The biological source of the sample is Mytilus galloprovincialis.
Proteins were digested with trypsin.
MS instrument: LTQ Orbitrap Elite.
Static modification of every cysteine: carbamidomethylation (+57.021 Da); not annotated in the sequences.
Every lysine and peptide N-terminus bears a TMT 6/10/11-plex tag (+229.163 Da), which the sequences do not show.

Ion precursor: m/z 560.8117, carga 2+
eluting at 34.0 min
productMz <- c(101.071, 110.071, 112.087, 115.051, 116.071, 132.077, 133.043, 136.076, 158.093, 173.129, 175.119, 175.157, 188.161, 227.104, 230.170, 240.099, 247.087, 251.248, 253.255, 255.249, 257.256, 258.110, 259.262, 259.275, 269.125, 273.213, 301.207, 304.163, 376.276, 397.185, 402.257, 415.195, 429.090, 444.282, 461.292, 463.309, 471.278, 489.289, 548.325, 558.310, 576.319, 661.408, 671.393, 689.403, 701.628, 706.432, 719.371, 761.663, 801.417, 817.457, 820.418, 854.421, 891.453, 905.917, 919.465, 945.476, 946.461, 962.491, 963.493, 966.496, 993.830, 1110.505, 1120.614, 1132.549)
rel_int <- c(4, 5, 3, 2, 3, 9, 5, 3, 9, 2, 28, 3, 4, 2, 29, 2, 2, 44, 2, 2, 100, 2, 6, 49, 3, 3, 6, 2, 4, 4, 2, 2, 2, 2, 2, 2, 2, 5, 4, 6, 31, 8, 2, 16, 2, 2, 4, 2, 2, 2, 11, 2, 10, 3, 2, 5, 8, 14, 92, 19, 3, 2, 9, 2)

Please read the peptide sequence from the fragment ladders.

A neutral mass of 1119.609 Da follows from the precursor at m/z 560.8117 with charge 2+.

y-ion series, C-terminus onward, starting at 19.018 (water plus a proton):
y1 175.119: +156.101 = R
y2 304.163: +129.044 = E
y 719.371: +415.208 = a gap, not read here
y 820.418: +101.047 = T
Step from the final y ion to the whole peptide (MH+): 300.20 = A with the terminal +229.16

b-ion ladder, read starting at the N-terminus, from a single proton (1.007):
b1 301.207: +300.200 = A with the terminal +229.16
b2 402.257: +101.050 = T
b3 489.289: +87.032 = S
b4 576.319: +87.030 = S
b5 689.403: +113.084 = L/I
b6 817.457: +128.054 = Q
Last b ion to MH+ minus water: 285.15 = tentatively E + R, or V + W, order unknown

Sequence matched: ATSSIQER (theoretical mass 1119.609 Da). Caveat: nothing in these steps tells L from I.

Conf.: 0.99
What each peak is:
y1	175.119
y2	304.163
y6	719.371
y7	820.418
b1	301.207
b2	402.257
b3	489.289
b4	576.319
b5	689.403
b6	817.457
y1-NH3	158.093
y3-NH3	415.195
b3-H2O	471.278
b4-H2O	558.310
b5-H2O	671.393
a1	273.213
a3	461.292
a4	548.325
a5	661.408
precursor	1120.614
immonium Q	101.071
immonium R-NH3	112.087
cleaved tag	230.170